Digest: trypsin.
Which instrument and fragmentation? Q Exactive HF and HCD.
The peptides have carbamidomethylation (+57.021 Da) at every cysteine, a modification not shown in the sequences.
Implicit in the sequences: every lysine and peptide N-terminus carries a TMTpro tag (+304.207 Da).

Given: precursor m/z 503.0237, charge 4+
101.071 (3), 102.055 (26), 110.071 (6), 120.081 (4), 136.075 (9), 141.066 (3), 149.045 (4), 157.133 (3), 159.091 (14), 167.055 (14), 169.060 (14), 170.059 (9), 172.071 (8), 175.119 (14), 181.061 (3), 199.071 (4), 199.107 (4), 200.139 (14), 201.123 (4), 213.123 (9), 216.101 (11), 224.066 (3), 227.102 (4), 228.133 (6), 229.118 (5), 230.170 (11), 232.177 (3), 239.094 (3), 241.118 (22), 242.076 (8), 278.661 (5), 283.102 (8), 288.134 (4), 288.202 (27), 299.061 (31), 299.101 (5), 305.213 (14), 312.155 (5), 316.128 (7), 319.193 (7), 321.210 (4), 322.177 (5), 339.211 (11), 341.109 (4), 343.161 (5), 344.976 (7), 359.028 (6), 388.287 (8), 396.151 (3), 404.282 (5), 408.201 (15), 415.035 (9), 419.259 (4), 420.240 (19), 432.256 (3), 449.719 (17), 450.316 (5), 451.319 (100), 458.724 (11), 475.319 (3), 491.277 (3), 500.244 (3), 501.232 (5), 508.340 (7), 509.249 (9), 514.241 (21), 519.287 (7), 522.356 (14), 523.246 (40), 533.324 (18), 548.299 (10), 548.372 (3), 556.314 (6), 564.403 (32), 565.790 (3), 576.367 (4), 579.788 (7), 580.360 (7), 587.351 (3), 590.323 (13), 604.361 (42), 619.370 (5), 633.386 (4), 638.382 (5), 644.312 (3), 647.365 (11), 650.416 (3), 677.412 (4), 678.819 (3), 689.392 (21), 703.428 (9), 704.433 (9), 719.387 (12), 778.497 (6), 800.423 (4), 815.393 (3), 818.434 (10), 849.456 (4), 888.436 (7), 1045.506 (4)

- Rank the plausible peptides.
  NHSGDTEIESAIK
Estimated probability: 0.99

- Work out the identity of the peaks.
  451.319 = y1, 523.246 = b7(2+), 564.403 = y2, 102.055 = imm E, 514.241 = b7-18(2+), 449.719 = b6-18(2+), 408.201 = b5(2+), 305.213 = intact tag, 458.724 = b6(2+), 579.788 = b8(2+), 110.071 = imm H, 556.314 = b2, 278.661 = b2(2+), 322.177 = b3(2+), 419.259 = b1, 678.819 = b10-18(2+), 815.393 = b5, 644.312 = b9(2+)

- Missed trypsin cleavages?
  There are none.

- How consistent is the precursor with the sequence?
  We calculate m/z 503.0253, so the error is -3.2 ppm.

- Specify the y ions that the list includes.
  y1 and y2.

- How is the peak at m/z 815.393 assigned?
  Peak m/z 815.393 -> b5: the first 5 residues (NHSGD), charge 1+.